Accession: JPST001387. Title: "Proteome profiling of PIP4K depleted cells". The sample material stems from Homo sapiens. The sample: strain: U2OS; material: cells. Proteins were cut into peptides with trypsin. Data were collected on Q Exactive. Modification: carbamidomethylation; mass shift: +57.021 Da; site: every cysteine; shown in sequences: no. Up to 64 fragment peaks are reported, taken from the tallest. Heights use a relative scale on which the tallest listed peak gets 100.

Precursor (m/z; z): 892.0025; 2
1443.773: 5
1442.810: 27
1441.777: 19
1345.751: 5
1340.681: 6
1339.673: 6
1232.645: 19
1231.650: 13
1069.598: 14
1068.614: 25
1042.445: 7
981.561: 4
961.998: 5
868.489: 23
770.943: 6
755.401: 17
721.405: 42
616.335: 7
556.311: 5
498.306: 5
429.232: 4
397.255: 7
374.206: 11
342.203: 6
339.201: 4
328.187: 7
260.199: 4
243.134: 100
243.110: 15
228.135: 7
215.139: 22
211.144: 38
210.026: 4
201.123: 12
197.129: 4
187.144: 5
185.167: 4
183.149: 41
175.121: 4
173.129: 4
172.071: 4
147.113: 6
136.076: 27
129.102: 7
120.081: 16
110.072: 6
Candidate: IEVPLYSLLEQTHLK
Conf.: almost certain
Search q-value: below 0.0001 | Protein match: Heat shock protein 105 kDa (HSPH1, Q92598) | Residues: 317-331 | Order not fixed by the main ion series: I1-E2, P4-L5, E10-Q11
Annotation: imm(H) 110.072 | y1-H2O 129.102 | imm(Y) 136.076 | y1 147.113 | internal SL-CO 173.129 | internal PL-CO 183.149 | internal VP 197.129 | internal SL 201.123 | internal PL 211.144 | a2 215.139 | b2 243.134 | y2 260.199 | b3 342.203 | internal PLY 374.206 | y3 397.255 | y4 498.306 | y10^2 616.335 | y12^2 721.405 | y6 755.401 | y13^2 770.943 | y7 868.489 | y8 981.561 | y9 1068.614 | y10 1231.650 | y10 iso1 1232.645 | y12 1441.777